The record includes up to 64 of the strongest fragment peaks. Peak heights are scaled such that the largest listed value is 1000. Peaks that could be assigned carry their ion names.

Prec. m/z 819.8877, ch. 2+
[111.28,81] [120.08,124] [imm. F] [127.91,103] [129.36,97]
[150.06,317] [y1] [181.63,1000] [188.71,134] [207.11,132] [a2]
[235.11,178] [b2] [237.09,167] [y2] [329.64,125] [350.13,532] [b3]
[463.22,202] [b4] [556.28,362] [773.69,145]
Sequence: SFDLLDPASSNVVGSM (85%)
Elemental formula: C70H111N17O26S; Theoretical neutral mass: 1637.7607 Da; Matched intensity: 45%; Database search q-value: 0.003; Neutral mass: 1637.761 Da; Peptide ends: one end was not made by the enzyme; Residues whose order the peaks leave open: S1-F2, L5-G14

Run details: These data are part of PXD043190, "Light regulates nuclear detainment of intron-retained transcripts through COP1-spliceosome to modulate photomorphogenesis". The biological material was derived from Arabidopsis thaliana. For digestion, trypsin was used. The fragmentation method was HCD, and the measurements were made on Orbitrap Fusion.